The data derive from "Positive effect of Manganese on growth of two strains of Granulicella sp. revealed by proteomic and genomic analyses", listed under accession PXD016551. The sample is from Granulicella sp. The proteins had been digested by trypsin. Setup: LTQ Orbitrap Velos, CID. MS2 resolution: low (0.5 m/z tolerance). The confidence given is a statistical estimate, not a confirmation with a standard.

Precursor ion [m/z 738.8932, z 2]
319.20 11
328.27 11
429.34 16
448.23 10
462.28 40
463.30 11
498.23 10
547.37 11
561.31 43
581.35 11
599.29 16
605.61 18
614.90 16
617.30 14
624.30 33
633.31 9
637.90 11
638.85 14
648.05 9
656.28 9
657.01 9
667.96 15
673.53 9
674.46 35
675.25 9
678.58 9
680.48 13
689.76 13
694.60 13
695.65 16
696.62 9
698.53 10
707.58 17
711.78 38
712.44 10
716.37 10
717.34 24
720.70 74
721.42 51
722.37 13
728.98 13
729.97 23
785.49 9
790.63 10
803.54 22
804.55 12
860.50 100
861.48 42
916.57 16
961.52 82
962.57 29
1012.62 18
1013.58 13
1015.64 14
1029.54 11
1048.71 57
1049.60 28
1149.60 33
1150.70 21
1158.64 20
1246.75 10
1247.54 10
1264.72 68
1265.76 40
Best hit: VLDTSTGEIVE(me)TAK
Match confidence: high, 90%
Mods: methylation on E11
Calculated mass: 1475.7719 Da
Precursor error: -0.0 ppm
Explained intensity: 59%
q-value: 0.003
Source protein: Small ribosomal subunit protein uS10 (rpsJ, A0A7W7ZB47)
Residues: 17-30
Precursor neutral mass: 1475.772 Da
Ions assigned: 319.20: y3, 328.27: b3, 429.34: b4, 462.28: y4, 463.30: y4 iso1, 498.23: b5-H2O, 561.31: y5, 599.29: b6-H2O, 617.30: b6, 656.28: b7-H2O, 674.46: y6, 729.97: precursor-H2O²⁺, 785.49: y7-H2O or b8-H2O, 803.54: y7, 804.55: y7 iso1, 860.50: y8, 861.48: y8 iso1, 916.57: b9, 961.52: y9, 962.57: y9 iso1, 1015.64: b10, 1048.71: y10, 1049.60: y10 iso1, 1149.60: y11, 1150.70: y11 iso1, 1158.64: b11, 1264.72: y12, 1265.76: y12 iso1